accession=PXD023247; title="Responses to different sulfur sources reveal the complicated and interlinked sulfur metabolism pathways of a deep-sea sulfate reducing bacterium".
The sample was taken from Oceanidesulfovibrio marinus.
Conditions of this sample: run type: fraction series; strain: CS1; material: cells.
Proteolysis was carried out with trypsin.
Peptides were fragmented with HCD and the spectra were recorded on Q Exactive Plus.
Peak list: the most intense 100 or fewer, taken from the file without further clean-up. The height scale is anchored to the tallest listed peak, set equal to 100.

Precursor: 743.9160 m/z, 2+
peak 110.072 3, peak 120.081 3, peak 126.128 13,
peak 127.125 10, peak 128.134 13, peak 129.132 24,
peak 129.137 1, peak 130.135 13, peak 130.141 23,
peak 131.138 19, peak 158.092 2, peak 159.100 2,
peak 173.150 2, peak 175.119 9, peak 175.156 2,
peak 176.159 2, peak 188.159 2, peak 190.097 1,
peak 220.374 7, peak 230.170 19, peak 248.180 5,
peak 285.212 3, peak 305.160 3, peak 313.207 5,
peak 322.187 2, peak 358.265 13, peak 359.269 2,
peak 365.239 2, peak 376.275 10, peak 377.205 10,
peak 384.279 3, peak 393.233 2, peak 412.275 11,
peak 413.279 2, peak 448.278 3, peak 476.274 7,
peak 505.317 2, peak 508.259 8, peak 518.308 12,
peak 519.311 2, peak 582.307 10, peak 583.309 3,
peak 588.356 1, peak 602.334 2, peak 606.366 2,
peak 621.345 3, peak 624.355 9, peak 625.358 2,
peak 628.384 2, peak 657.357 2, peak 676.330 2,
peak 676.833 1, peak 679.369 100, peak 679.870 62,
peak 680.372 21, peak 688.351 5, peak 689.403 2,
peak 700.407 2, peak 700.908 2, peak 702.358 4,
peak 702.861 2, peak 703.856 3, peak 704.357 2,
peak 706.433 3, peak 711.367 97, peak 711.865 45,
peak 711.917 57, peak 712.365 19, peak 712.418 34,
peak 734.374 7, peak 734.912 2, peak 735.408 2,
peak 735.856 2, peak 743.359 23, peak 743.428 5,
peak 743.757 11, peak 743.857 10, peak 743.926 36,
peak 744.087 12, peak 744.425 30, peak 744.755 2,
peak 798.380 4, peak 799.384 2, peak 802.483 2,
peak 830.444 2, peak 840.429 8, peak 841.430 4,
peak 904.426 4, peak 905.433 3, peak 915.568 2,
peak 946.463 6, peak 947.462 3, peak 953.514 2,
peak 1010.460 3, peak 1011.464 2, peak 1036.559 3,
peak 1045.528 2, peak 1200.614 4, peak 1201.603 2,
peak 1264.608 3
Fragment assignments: 376.275 is y1 +K[+229.1629], 505.317 is y2 +E, 606.366 is y3 +T, 377.205 is y4++ +M[+15.9949], 393.233 is b1 +[+229.1629]-Y, 508.259 is b2 +D, 621.345 is b3 +L, 358.265 is y1-H2O, 588.356 is y3-H2O, 689.403 is y4-CH4SO, 802.483 is y5-CH4SO, 915.568 is y6-CH4SO, 365.239 is a1, 711.917 is p-CH4SO++, 734.912 is p-H2O++, 735.408 is p-NH3++, 230.170 is cleaved tag, 126.128 is reporter ion, 127.125 is reporter ion, 128.134 is reporter ion, 129.132 is reporter ion, 129.137 is reporter ion, 130.135 is reporter ion, 130.141 is reporter ion, 131.138 is reporter ion, 359.269 is y1-H2O isotope, 712.418 is p-CH4SO++ isotope
Peptide: [+229.1629]-YDLIM[+15.9949]TEK[+229.1629]
Confidence: 90%
Modified residues: a TMT 6/10/11-plex tag on the N-terminus, oxidation on M5 and a TMT 6/10/11-plex tag on K8
Formula: C61[13C]8H113N11[15N]2O20S
Bonds covered: 7 of 7
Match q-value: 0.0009
Source protein: Protein translocase subunit SecD (secD, A0A6P1ZJF9)
Position in protein: 138-145
Organism: Oceanidesulfovibrio marinus
Precursor neutral mass: 1485.817 Da
Residues the ladder does not order: none